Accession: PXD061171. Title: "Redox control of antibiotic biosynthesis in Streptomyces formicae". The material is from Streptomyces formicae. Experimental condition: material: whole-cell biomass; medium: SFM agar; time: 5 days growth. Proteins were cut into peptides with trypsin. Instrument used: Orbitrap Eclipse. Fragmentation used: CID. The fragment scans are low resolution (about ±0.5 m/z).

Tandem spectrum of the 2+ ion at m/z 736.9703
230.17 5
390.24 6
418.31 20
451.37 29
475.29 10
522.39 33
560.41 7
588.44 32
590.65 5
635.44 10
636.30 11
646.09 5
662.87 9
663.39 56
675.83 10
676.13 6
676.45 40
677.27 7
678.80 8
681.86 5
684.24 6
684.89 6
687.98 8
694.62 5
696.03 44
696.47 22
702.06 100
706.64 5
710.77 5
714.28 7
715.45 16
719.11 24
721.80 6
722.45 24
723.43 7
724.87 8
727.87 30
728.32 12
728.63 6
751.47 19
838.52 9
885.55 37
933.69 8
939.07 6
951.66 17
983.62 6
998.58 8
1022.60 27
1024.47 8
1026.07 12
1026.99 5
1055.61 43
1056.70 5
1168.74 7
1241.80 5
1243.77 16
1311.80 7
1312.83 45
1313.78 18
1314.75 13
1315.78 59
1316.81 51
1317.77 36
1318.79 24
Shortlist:
#1 (+304.21)-LGIYSLAK(+304.21) (firm, 99%)
PTMs: a TMTpro tag on the N-terminus and a TMTpro tag on K8
Formula: C57[13C]14H119N11[15N]4O17
Mass error: +0.1 ppm
Backbone bonds with an ion: 7 of 7
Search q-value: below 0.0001
Observed mass: 1471.926 Da
Marked peaks:
390.24 a1
418.31 b1
451.37 y1
475.29 b2
522.39 y2
560.41 a3
588.44 b3
635.44 y3
722.45 y4
723.43 y4 M+1
727.87 parent-H2O(2+)
751.47 b4
838.52 b5
885.55 y5
933.69 b6-H2O
951.66 b6
998.58 y6
1022.60 b7
1055.61 y7
1056.70 y7 M+1